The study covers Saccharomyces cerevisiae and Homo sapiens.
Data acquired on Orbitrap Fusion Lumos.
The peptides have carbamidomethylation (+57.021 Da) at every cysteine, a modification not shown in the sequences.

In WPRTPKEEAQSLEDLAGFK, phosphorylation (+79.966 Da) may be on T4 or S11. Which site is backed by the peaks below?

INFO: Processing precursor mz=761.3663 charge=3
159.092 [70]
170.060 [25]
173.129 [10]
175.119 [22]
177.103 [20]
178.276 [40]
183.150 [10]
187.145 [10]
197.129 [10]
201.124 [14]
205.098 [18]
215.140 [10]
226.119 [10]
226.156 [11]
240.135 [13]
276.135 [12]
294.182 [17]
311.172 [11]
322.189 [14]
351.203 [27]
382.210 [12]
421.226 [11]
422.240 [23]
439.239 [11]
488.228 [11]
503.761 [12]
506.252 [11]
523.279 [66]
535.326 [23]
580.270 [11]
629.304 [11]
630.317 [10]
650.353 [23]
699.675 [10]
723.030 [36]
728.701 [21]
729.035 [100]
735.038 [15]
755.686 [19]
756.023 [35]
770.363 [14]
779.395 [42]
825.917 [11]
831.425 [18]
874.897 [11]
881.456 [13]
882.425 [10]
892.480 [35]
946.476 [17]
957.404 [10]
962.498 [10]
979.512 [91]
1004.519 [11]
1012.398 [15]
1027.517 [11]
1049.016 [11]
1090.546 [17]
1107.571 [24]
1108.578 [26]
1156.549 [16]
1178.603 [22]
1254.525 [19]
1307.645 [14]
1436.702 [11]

The observation of y9 at 979.512, y10 at 1107.571 and y11 at 1178.603 is consistent with T4 and inconsistent with S11. Modified at T4: WPRT(ph)PKEEAQSLEDLAGFK.

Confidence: confident
Assigned peaks: y9 = 979.512 | imm W = 159.092 | b4-H3PO4 = 523.279 | y7 = 779.395 | parent-NH3+++ M+1 = 756.023 | y8 = 892.480 | y3 = 351.203 | y10 M+1 = 1108.578 | y10 = 1107.571 | y4 = 422.240 | y5 = 535.326 | y6 = 650.353 | y11 = 1178.603 | int GF-CO = 177.103 | parent-NH3+++ = 755.686 | int GF = 205.098 | y15++ = 831.425 | y10-NH3 = 1090.546 | y2 = 294.182 | y12 = 1307.645 | int SL = 201.124 | int AGF = 276.135 | b8-H3PO4++ = 503.761 | b7++ = 488.228 | b7-H3PO4++ = 439.239 | int PK = 226.156 | y13 = 1436.702 | int SL-CO = 173.129